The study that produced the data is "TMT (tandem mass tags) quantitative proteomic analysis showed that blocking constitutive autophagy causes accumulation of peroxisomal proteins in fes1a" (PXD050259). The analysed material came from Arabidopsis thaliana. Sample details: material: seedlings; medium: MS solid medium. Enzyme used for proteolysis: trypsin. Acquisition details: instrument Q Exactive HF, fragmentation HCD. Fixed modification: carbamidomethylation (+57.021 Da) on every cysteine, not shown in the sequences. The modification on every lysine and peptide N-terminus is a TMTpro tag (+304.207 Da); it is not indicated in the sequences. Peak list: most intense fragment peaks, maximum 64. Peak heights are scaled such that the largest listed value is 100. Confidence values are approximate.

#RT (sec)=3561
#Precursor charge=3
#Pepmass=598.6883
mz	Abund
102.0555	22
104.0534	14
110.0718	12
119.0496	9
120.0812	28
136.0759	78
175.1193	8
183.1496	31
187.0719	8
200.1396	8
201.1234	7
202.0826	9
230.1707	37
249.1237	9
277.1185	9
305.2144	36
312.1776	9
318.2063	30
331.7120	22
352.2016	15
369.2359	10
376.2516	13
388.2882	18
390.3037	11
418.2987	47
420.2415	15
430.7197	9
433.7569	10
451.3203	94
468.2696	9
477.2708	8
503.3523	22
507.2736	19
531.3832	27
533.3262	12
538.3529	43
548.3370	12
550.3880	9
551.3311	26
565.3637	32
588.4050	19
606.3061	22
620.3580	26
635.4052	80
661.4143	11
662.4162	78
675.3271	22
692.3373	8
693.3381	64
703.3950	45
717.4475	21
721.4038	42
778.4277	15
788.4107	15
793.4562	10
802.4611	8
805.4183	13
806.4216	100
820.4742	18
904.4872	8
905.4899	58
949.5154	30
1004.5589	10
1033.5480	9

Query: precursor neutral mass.
Using (m/z − 1.00728) × 3, the mass is 1793.043 Da.

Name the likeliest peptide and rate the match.
DSLTVEPLPSK (99%)

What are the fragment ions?
451.32 -> y_1, 635.41 -> y_3, 703.40 -> b_4-H2O, 538.35 -> y_2, 721.40 -> b_4, 305.21 -> cleaved tag, 949.52 -> b_6, 318.21 -> y_3^2, 620.36 -> b_3, 102.06 -> Imm-E, 507.27 -> b_2, 820.47 -> b_5, 420.24 -> b_1, 802.46 -> b_5-H2O

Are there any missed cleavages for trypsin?
None were missed.

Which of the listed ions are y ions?
y1, y2 and y3.

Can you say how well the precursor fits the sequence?
The error is -0.1 ppm relative to the theoretical m/z of 598.6883.